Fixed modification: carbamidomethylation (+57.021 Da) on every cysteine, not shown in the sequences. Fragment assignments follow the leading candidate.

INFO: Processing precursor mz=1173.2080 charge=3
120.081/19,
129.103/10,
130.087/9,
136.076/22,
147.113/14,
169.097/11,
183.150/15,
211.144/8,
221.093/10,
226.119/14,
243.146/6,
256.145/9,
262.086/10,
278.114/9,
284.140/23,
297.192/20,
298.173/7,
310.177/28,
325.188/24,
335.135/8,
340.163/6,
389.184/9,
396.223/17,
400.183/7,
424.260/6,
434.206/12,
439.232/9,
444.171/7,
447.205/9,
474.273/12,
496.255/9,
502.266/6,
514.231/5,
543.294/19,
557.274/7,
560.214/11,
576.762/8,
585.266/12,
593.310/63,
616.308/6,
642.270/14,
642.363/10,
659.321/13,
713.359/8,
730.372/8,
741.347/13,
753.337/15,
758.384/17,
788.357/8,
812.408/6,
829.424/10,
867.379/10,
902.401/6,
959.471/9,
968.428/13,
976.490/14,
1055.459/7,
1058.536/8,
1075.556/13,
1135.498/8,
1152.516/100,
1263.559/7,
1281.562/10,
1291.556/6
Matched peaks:
y(9): 1152.52
y(4): 593.31
y(2): 310.18
PAGV internal: 325.19
PW internal: 284.14
immonium Y: 136.08
immonium F: 120.08
PAGVAF internal: 543.29
PAGVA internal: 396.22
b(8): 758.38
y(5): 753.34
PI-CO internal: 183.15
y(1): 147.11
b(10): 976.49
PAG internal: 226.12
b(7): 659.32
b(11): 1075.56
y(7): 968.43
b(8)-NH3: 741.35
b(6)-NH3: 585.27
b(4): 434.21
PSTNC internal: 560.21
PA internal: 169.10
GY internal: 221.09
b(9): 829.42
y(6): 867.38
a(2): 129.10
NM(+15.99) internal: 262.09
y(10): 1281.56
PWY internal: 447.21
PW-CO internal: 256.15
YN internal: 278.11
y(1)-NH3: 130.09
y(3): 496.26
b(10)-NH3: 959.47
y(9)-NH3: 1135.50
PI internal: 211.14
y(9)++: 576.76
b(11)-NH3: 1058.54
GYN internal: 335.14
y(10)-H2O: 1263.56
CPW internal: 444.17
y(8): 1055.46
PSTN internal: 400.18
PISGFN internal: 616.31
PISGF internal: 502.27
NPAG internal: 340.16
b(5)-NH3: 514.23
Hits: {"VGYNPAGVAFVPISGFNGDNM(+15.99)LEPSTNCPWYK": "near certain"}
PTMs: oxidation on M21
From protein: Elongation factor 1-alpha (tef-1, Q01372)
Protein's organism: Neurospora crassa
Order not shown by the fragments: V1-N4, P5-G7, P12-L22

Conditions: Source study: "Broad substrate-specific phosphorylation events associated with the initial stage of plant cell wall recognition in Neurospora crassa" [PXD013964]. The sample analysed here came from Neurospora crassa. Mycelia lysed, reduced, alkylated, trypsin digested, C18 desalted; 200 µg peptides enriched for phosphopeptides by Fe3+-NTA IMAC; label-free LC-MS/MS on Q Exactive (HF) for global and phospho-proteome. The protease here was trypsin.